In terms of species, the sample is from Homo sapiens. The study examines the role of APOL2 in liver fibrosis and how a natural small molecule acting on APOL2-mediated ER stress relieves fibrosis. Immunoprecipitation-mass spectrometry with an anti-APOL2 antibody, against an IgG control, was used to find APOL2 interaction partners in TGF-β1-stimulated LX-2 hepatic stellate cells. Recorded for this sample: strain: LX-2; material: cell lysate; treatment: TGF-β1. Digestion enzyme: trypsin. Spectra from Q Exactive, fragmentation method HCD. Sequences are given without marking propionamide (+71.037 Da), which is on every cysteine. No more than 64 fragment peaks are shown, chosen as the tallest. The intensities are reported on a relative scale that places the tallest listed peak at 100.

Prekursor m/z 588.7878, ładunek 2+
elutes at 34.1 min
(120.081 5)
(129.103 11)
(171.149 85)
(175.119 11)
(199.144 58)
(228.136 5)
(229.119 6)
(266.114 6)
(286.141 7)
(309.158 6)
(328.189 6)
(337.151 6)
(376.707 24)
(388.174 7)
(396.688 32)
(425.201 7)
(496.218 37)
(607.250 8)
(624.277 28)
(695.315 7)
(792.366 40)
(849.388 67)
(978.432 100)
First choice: VVEGPAQAM[+31.9898]SR [very likely, 85%]; alternatively other [long shot, 15%]
Modifications: dioxidation on M9; Bond coverage: 7 of 10; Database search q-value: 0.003; Protein match: Apolipoprotein L2 (APOL2, Q9BQE5); Protein positions: 260-270; Precursor neutral mass: 1175.561 Da; Residues the ladder does not order: A8-S10
Annotated peaks:
| m/z | ion |
|---|---|
| 171.149 | a2 |
| 175.119 | y1 |
| 199.144 | b2 |
| 229.119 | internal VE |
| 286.141 | internal VEG |
| 328.189 | b3 |
| 388.174 | y7-NH3²⁺ |
| 396.688 | y7²⁺ |
| 425.201 | y8²⁺ |
| 496.218 | y4 |
| 607.250 | y5-NH3 |
| 624.277 | y5 |
| 695.315 | y6 |
| 792.366 | y7 |
| 849.388 | y8 |
| 978.432 | y9 |